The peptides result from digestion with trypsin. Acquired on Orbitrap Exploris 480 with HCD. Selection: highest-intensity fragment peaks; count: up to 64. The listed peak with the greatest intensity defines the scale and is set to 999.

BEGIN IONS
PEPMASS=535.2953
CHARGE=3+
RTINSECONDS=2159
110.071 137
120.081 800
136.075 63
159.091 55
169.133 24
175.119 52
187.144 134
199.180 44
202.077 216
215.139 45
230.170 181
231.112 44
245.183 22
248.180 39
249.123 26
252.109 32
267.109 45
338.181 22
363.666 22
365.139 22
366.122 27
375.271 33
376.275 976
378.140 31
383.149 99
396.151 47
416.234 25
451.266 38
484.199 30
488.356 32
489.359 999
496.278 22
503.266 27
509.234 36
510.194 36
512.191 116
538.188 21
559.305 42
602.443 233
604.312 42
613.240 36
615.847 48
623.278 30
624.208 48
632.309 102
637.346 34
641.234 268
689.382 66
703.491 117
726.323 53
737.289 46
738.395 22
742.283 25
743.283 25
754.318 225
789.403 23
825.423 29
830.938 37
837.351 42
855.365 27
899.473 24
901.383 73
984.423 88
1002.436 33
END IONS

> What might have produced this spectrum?
1. MNHEELFTLLK[TMT6plex]	0.99

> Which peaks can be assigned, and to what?
376.275 y1 | 489.359 y2 | 245.183 y2^2 | 602.443 y3 | 703.491 y4 | 383.149 b3 | 512.191 b4 | 641.234 b5 | 754.318 b6 | 901.383 b7 | 1002.436 b8 | 365.139 b3-H2O | 366.122 b3-NH3 | 624.208 b5-NH3 | 737.289 b6-NH3 | 984.423 b8-H2O | 484.199 a4 | 613.240 a5 | 726.323 a6 | 187.144 internal-TL-CO | 215.139 internal-TL | 231.112 internal-FT-H2O | 249.123 internal-FT | 252.109 internal-NH | 267.109 internal-HE | 378.140 internal-HEE-H2O | 396.151 internal-HEE | 509.234 internal-HEEL | 510.194 internal-NHEE | 110.071 H immonium | 120.081 F immonium | 230.170 tag ion

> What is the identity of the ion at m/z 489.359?
m/z: 489.359 | Ion: y2 | Description: the last 2 residues (LK), charge 1+

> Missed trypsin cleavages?
There are none.

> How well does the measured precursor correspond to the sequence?
Calculation gives m/z 535.2954, hence an error of -0.1 ppm.

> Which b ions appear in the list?
b3, b4, b5, b6, b7 and b8.